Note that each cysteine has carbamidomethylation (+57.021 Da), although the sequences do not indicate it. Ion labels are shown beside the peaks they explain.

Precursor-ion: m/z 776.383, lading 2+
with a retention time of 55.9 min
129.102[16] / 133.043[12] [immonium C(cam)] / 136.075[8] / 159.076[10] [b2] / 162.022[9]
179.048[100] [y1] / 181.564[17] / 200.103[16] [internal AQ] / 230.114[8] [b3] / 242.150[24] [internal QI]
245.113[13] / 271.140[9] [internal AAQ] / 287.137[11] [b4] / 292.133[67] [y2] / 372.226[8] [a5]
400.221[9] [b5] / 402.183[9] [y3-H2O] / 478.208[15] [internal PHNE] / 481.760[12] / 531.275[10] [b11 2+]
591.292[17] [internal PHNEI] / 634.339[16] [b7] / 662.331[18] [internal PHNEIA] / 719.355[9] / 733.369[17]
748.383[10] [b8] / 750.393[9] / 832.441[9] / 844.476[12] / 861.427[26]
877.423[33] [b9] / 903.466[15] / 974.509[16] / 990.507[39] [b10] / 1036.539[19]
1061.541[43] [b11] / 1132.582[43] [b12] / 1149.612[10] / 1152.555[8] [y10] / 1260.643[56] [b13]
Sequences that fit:
- SAAGLPHNEIAAQIC - 99%
Matched intensity: 73% | Cleavages seen: 12 of 14 | Measured neutral mass: 1550.751 Da | Termini: one end was not made by the enzyme

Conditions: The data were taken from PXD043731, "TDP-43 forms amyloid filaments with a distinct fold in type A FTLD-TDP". The specimen is from Homo sapiens. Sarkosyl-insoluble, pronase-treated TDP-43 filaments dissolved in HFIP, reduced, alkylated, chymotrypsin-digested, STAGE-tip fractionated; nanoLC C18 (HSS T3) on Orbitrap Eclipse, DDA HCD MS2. enzyme=chymotrypsin. Setup: Orbitrap Eclipse, HCD.